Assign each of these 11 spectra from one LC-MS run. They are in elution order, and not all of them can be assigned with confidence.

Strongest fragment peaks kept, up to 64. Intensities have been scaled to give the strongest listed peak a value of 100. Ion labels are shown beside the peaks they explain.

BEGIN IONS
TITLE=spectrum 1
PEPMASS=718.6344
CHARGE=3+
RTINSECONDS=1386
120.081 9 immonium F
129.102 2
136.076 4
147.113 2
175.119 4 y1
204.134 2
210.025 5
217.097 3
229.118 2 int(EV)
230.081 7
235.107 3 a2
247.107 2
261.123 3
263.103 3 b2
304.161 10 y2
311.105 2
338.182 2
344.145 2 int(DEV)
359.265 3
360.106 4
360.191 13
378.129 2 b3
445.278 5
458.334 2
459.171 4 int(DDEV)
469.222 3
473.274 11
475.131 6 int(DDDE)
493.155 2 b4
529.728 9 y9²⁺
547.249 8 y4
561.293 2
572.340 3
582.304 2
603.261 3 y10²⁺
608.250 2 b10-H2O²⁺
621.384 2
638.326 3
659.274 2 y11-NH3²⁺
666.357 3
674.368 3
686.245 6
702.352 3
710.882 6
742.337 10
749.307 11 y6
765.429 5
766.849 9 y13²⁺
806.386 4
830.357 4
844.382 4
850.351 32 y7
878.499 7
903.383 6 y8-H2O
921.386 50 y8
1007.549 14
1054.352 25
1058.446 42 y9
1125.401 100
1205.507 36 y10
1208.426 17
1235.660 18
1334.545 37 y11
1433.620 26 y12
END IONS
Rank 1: FDDDEVVEFHATSDQDER, probability 0.99
Monoisotopic mass: 2152.8821 Da; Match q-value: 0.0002; Order not fixed by the main ion series: F1-D2, S13-D14, Q15-D16

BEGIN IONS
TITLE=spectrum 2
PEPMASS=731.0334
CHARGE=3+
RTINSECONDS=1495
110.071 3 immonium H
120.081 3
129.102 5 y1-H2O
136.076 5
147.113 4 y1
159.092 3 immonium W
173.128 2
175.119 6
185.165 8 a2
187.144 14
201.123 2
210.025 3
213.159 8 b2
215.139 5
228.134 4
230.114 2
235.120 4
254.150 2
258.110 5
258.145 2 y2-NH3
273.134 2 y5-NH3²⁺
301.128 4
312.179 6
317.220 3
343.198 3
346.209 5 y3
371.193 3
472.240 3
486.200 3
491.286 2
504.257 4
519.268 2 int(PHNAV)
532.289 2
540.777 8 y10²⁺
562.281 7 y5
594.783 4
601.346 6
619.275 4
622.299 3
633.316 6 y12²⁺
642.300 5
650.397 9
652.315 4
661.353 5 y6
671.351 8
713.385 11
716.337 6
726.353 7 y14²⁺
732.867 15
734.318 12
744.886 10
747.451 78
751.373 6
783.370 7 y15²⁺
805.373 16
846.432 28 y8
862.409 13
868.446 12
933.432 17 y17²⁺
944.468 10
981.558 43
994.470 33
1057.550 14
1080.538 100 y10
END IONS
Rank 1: VLLNWNADGQPHNAVTDAQK, probability 0.99
Monoisotopic mass: 2190.0818 Da; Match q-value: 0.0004; Order not fixed by the main ion series: V1-L2, N4-W5, A7-D8, G9-Q10, P11-H12, N13-A14, T16-D17, A18-Q19

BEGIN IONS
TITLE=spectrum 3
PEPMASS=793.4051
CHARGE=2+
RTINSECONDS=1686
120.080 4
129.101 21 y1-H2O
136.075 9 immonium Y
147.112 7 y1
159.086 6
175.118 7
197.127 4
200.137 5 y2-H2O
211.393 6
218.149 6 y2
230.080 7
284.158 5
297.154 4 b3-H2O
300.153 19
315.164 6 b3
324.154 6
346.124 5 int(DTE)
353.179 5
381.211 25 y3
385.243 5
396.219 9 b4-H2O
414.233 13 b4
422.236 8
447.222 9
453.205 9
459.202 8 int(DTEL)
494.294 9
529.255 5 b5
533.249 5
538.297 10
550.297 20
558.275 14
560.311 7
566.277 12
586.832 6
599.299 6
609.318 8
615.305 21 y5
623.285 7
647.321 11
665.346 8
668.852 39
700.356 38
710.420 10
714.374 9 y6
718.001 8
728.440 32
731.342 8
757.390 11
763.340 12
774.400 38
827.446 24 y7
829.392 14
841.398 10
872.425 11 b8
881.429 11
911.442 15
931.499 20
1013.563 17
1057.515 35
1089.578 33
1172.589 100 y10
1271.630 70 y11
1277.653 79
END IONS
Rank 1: DAKVDTELVYAYAK, probability 0.99
Monoisotopic mass: 1584.8035 Da; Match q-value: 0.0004; Order not fixed by the main ion series: D1-K3, T6-E7, Y10-A11

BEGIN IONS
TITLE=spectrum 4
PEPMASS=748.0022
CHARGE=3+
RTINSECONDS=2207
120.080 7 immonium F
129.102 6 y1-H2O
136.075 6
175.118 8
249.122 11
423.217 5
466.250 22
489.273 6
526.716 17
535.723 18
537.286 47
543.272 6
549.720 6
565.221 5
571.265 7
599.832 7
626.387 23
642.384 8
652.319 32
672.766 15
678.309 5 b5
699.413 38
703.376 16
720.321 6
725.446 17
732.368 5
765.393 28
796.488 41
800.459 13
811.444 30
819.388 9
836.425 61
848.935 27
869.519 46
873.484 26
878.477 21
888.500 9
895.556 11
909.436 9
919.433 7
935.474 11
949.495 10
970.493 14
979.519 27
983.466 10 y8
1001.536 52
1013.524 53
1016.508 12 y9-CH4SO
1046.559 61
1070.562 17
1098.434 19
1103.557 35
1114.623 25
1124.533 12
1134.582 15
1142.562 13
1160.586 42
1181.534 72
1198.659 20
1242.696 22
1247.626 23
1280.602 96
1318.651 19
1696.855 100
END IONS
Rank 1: IWC[+57.0215]FAPDTNGPNM[+15.9949]M[+15.9949]IDVTK, probability 0.60

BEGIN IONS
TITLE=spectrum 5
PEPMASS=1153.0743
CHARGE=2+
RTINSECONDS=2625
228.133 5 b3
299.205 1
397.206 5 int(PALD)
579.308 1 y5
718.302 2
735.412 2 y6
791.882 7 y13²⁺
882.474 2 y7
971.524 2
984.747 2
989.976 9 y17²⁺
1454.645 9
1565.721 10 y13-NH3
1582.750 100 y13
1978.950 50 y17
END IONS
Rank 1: GVAVPALDPSSNWEFRPTSFK, probability 0.90
Monoisotopic mass: 2304.1539 Da; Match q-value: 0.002; Order not fixed by the main ion series: G1-A3, P5-D8, P9-E14, P17-K21

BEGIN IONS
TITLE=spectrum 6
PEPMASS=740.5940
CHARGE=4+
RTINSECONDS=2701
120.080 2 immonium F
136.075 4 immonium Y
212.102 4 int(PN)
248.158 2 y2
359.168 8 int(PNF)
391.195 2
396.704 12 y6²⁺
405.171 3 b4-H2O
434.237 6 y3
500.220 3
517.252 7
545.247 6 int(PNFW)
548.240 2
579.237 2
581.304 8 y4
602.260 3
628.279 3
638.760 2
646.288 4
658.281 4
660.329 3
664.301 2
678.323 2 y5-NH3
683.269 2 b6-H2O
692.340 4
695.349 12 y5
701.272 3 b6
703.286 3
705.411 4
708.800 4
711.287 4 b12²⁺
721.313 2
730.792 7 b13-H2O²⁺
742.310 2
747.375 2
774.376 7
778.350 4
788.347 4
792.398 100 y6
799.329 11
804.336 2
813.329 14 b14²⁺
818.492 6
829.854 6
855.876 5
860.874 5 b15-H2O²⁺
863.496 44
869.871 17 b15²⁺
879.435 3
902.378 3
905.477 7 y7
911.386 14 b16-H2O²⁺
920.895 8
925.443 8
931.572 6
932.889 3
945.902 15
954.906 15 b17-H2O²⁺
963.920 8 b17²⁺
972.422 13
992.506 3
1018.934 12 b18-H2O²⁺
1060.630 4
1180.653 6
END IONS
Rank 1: YGTTYDYEHGPHGFLTSQIPNFWTK, probability 0.90
Monoisotopic mass: 2958.3613 Da; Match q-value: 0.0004; Order not fixed by the main ion series: Y1-D6, Y7-H12, G13-F14, T16-S17, T24-K25

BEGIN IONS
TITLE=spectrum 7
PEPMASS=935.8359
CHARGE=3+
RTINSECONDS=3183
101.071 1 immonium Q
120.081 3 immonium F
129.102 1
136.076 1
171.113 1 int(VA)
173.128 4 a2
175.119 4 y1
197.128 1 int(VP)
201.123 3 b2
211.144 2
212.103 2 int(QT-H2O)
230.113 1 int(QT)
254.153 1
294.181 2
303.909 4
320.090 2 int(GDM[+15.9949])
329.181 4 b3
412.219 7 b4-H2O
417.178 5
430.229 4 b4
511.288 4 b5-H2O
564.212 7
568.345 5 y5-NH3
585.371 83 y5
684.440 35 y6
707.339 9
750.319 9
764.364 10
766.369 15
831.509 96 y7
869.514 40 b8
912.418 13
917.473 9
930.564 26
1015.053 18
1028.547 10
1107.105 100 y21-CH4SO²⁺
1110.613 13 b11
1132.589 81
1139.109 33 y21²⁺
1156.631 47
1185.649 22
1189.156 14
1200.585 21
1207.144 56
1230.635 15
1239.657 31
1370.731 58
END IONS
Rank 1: SLQTVALRPSGIFGEGDM[+15.9949]VFVPTLVR, probability 0.90
Monoisotopic mass: 2804.4895 Da; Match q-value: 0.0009; Order not fixed by the main ion series: S1-L2, A6-R8, P9-G11, I12-V19, P22-V25

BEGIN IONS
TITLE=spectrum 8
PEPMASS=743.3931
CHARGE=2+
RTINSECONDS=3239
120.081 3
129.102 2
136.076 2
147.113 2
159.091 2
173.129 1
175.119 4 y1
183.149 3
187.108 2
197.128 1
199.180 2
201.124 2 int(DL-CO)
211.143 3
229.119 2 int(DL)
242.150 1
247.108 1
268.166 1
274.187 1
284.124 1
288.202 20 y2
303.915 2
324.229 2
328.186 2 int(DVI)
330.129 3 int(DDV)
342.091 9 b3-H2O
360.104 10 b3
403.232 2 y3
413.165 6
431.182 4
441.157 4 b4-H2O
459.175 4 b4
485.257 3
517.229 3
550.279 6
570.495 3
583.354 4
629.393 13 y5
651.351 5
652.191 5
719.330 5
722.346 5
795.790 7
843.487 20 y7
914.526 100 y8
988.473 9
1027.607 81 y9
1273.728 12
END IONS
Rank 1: EDDVIAVDLLDIR, probability 0.99
Monoisotopic mass: 1484.7722 Da; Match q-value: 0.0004; Order not fixed by the main ion series: E1-D3, V7-D8

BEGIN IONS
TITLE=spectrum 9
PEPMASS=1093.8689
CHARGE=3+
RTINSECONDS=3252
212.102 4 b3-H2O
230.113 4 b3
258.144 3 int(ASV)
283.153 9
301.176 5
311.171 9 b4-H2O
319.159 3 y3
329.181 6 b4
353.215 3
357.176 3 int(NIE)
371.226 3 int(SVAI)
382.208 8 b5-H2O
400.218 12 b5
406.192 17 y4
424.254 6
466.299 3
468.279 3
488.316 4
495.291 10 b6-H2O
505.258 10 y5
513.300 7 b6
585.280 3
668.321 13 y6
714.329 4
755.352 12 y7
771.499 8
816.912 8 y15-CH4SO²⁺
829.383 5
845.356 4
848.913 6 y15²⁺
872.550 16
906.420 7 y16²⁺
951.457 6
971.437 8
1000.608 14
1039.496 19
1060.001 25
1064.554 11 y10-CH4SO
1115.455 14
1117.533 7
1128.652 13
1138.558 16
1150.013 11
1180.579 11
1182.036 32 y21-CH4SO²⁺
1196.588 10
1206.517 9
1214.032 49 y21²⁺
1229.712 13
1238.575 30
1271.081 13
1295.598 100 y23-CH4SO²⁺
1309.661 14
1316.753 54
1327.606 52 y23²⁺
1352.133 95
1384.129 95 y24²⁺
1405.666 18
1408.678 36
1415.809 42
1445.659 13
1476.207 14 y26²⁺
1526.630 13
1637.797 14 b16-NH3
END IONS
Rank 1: AASVAILNIEDLEEDARPEDLM[+15.9949]LSYVSGDK, probability 0.90
Monoisotopic mass: 3278.5864 Da; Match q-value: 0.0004; Order not fixed by the main ion series: A1-S3, N8-I9, E10-E14, A16-L23, G28-K30

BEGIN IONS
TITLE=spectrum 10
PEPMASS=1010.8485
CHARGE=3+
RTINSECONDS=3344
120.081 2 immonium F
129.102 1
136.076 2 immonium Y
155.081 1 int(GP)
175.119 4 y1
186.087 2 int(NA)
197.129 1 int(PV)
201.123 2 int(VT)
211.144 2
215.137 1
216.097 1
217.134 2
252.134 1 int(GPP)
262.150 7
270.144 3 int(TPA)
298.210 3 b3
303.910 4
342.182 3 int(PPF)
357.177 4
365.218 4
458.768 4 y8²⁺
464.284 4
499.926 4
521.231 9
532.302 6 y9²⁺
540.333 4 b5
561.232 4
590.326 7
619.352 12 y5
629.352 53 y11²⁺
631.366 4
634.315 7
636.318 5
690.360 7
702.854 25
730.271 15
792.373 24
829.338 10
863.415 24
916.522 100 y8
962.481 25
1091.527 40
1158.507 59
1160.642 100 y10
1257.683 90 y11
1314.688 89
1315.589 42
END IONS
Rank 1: LLALEYPM[+15.9949]DPSADVNAGPPFPVTPALYR, probability 0.90
Monoisotopic mass: 3029.5208 Da; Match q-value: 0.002; Order not fixed by the main ion series: L1-A3, L4-E5, Y6-G17, P21-T23, P24-Y27

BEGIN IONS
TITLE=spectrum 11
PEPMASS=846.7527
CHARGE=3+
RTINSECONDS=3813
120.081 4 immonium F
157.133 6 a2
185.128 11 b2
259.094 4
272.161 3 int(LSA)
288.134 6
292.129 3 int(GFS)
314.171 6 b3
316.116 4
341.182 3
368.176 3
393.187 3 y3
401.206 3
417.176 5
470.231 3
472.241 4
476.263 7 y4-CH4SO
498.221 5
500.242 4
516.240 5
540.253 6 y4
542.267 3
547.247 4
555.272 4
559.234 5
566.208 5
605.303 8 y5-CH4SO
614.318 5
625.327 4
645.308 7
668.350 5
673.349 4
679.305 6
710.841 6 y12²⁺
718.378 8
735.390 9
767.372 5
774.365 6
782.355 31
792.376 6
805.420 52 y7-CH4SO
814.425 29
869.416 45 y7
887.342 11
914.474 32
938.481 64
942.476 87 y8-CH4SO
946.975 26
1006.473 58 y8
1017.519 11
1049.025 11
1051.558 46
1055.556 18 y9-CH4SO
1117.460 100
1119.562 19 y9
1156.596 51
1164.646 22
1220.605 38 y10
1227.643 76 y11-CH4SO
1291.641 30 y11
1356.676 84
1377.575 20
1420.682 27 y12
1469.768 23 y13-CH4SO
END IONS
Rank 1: LAEEGFSLSALEATLHSIEFAM[+15.9949]R, probability 0.99
Monoisotopic mass: 2537.2472 Da; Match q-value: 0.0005; Order not fixed by the main ion series: L1-A2, E4-L11, S17-E19, A21-R23

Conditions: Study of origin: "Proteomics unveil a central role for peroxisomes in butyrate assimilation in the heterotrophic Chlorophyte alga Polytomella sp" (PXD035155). Sample from Polytomella sp. SAG 198.80. The study asks which metabolic pathways let the non-photosynthetic green alga Polytomella sp. assimilate butyrate, a volatile fatty acid found in dark fermentation effluents. Cells were grown on acetate or butyrate at 1 gC/L, sampled in exponential phase and compared by label-free quantitative proteomics, with three biological replicates per carbon source. Conditions of this sample: strain: SAG 198.80; material: cells; medium: HAP medium with acetate (1 gC/L); time: exponential growth phase. Digested with trypsin. MS used: Q Exactive HF.